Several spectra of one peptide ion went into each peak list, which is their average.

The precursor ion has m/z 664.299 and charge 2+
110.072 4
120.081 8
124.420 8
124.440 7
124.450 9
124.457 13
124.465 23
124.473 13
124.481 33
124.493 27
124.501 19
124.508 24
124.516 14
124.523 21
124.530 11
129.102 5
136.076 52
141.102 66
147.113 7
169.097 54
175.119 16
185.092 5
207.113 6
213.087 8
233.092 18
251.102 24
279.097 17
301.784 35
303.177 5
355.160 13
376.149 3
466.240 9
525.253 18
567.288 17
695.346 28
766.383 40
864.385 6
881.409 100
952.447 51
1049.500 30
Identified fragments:
| m/z | ion |
|---|---|
| 175.119 | y1 +R |
| 303.177 | y2 +Q |
| 466.240 | y3 +Y |
| 567.288 | y4 +T |
| 695.346 | y5 +Q |
| 766.383 | y6 +A |
| 881.409 | y7 +N[Deamidated] |
| 952.447 | y8 +A |
| 1049.500 | y9 +P |
| 525.253 | y9 2+ |
| 279.097 | b2 +YD |
| 376.149 | b3 +P |
| 864.385 | y7-NH3 |
| 251.102 | a2 |
| 141.102 | PA-CO internal |
| 169.097 | PA internal |
| 185.092 | DP-CO internal |
| 213.087 | DP internal |
| 355.160 | PAN[Deamidated]A internal |
| 136.076 | Y immonium |
Top hit: YDPAN[Deamidated]AQTYQR [0.99]
Mods: deamidation on N5
Chemical formula: C57H82N16O21
Theoretical neutral mass: 1326.5840 Da
Backbone bonds with an ion: 9 of 10
Stretches of unproven order: Y1-D2

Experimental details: Sampled organism(s): Escherichia coli. Fragmentation type: HCD.